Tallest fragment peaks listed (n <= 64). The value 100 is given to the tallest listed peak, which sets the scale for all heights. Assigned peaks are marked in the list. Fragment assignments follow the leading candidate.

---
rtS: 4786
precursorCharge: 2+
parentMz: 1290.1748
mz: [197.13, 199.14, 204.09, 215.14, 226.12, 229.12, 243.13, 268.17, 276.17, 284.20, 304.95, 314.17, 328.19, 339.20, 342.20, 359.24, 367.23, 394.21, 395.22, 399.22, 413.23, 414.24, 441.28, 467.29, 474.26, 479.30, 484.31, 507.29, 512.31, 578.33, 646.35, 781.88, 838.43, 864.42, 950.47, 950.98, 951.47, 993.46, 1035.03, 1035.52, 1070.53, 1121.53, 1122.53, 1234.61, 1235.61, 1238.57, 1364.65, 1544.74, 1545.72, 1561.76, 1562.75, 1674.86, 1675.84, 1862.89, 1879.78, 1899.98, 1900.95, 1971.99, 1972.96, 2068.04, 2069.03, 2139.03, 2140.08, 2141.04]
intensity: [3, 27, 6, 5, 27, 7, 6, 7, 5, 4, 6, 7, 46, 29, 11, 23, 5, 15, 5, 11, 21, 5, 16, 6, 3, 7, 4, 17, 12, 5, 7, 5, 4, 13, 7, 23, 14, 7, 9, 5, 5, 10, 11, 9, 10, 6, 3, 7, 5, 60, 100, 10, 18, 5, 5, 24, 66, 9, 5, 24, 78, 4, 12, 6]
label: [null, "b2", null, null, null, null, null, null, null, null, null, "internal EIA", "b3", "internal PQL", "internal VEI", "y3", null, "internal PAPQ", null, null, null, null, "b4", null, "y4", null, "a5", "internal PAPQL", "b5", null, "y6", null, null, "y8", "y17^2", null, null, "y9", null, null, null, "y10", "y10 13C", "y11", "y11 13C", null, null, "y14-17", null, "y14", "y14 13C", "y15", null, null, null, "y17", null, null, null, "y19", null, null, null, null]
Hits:
* VVEIAPAPQLPTEIQESMTADAIR, probability 99%
Mods: none
Elemental formula: C112H187N29O38S
Calculated monoisotopic mass: 2578.3313 Da
Precursor mass error: +1.5 ppm
Bonds covered: 14 of 23
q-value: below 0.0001
Observed mass: 2578.335 Da

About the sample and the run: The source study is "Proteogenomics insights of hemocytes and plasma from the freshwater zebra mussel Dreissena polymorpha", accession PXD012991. Sample source (organism): Dreissena polymorpha. The proteins had been digested by trypsin. The peptides were measured on Q Exactive.